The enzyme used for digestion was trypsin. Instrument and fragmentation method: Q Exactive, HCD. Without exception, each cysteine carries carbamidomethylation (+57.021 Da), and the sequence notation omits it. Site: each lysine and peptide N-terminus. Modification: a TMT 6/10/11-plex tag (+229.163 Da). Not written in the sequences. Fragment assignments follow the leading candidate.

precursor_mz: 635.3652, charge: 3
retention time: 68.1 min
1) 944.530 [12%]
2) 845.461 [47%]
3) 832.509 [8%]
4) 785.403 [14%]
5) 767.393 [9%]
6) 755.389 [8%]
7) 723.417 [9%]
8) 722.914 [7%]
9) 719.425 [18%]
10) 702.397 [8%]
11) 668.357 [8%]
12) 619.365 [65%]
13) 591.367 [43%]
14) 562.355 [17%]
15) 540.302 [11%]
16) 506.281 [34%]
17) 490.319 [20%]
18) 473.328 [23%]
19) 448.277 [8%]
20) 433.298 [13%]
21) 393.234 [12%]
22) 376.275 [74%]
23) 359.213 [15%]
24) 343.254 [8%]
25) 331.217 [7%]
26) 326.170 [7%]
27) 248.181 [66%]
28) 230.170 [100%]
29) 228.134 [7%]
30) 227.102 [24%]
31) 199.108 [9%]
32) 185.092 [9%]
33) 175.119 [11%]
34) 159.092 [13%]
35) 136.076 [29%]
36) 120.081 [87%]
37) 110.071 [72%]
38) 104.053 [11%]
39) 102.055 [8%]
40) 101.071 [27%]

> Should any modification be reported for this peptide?
No, there is none to report.

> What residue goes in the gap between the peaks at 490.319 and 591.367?
Gap of 101.048 observed, consistent with residue mass 101.048 for threonine (T).

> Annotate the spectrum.
376.28 [y1]; 490.32 [y2]; 591.37 [y3]; 719.43 [y4]; 832.51 [y5]; 359.21 [b1]; 506.28 [b2]; 619.37 [b3]; 845.46 [b5]; 944.53 [b6]; 702.40 [y4-17]; 331.22 [a1]; 199.11 [int. PE-28]; 227.10 [int. PE]; 228.13 [int. VQ]; 326.17 [int. PEV]; 101.07 [Q immonium]; 102.06 [E immonium]; 120.08 [F immonium]; 230.17 [intact tag]

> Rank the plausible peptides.
EFIPEVQLQTNK
Confidence: 99%

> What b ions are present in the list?
b1, b2, b3, b5 and b6.

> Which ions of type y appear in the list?
y1, y2, y3, y4 and y5.

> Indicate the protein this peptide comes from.
Prothrombin (f2, A0A669E3T1), residues 286 to 297.

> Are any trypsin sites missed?
No site was missed.